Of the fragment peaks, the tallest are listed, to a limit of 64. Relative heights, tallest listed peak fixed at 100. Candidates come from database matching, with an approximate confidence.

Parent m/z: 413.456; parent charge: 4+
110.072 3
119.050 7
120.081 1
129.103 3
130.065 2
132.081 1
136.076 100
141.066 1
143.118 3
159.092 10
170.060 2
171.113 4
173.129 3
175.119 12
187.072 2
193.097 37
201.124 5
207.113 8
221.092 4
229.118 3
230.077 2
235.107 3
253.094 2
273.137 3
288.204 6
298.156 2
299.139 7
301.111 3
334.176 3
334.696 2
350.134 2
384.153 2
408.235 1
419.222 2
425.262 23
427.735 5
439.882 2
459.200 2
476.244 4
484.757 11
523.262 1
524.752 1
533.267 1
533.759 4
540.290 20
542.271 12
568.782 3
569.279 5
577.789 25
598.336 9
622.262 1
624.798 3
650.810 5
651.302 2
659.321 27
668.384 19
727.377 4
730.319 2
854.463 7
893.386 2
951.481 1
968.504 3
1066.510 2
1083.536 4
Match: LGYYADNWKDHLR (near certain)
Explained intensity: 85%
Organism: Homo sapiens
Neutral mass: 1649.795 Da
Order not fixed by the main ion series: L1-G2
Fragment annotation: y1 at 175.119, y2 at 288.204, y3 at 425.262, y4 at 540.290, y5 at 668.384, y5^2 at 334.696, y6 at 854.463, y6^2 at 427.735, y7 at 968.504, y7^2 at 484.757, y8 at 1083.536, y8^2 at 542.271, y9^2 at 577.789, y10^2 at 659.321, y10^3 at 439.882, b2 at 171.113, b3 at 334.176, y3-NH3 at 408.235, y4-NH3 at 523.262, y6-NH3^2 at 419.222, y7-NH3 at 951.481, y7-NH3^2 at 476.244, y8-NH3 at 1066.510, y8-H2O^2 at 533.267, y8-NH3^2 at 533.759, y9-H2O^2 at 568.782, y9-NH3^2 at 569.279, y10-NH3^2 at 650.810, a2 at 143.118, int AD at 187.072, int GY-CO at 193.097, int YA-CO at 207.113, int GY at 221.092, int DN at 230.077, int YA at 235.107, int DH at 253.094, int YAD at 350.134, int GYY at 384.153, imm H at 110.072, imm Y at 136.076, imm W at 159.092

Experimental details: Sample: Homo sapiens. Ion dissociation was performed by HCD.